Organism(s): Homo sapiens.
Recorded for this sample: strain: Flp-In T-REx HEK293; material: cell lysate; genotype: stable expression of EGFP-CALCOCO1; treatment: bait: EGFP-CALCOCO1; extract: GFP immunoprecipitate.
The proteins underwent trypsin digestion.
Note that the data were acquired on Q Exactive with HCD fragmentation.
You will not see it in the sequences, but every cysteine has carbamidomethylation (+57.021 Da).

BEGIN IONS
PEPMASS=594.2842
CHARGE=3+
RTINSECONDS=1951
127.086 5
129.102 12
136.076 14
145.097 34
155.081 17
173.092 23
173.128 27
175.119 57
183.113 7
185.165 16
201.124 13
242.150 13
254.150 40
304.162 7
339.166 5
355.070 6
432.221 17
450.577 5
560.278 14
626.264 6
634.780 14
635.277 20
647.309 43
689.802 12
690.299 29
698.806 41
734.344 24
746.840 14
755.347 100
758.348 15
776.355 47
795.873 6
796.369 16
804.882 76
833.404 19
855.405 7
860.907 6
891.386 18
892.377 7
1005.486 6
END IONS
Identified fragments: {"755.35": "y12²⁺", "804.88": "y13²⁺", "175.12": "y1", "776.36": "y6", "647.31": "y5", "698.81": "y11²⁺", "254.15": "b3-H2O", "145.10": "a2", "690.30": "y11-NH3²⁺", "173.13": "int(TV-CO)", "173.09": "b2", "635.28": "y10²⁺+i", "432.22": "y3", "155.08": "b2-H2O", "796.37": "y13-NH3²⁺", "758.35": "y6-H2O", "746.84": "y12-NH3²⁺", "634.78": "y10²⁺", "560.28": "y4", "242.15": "int(LQ)", "201.12": "int(TV)", "689.80": "y11-H2O²⁺", "855.41": "y14²⁺", "304.16": "y2", "183.11": "int(TV-H2O)", "626.26": "y10-NH3²⁺", "795.87": "y13-H2O²⁺"}
Top hit: ATVLQNQLDESQQER, carrying a sodium ion in place of a proton (+21.982 Da) at an undetermined site (90%)
Species: Homo sapiens